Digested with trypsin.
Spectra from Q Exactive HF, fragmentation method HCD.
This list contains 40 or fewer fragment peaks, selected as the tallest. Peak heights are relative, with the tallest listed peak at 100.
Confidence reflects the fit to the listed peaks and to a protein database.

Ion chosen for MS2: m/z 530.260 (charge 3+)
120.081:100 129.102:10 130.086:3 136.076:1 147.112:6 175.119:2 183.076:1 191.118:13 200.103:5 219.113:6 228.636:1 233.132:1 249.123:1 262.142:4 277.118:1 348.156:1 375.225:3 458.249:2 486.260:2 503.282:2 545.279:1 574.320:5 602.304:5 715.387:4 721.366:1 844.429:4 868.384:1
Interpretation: GGFTKDDFFAQLDK (prob. 90%)
Chemical formula: C73H105N17O23 | Cleavages seen: 6 of 13 | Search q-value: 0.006
Peak assignments: 120.081 imm. F, 191.118 FA-CO internal, 129.102 y_1-H2O+, 219.113 FA internal, 147.112 y_1+, 574.320 y_5+, 200.103 AQ internal, 262.142 y_2+, 130.086 y_1-NH3+, 375.225 y_3+, 486.260 y_4-NH3+, 503.282 y_4+, 249.123 FT internal, 868.384 b_8+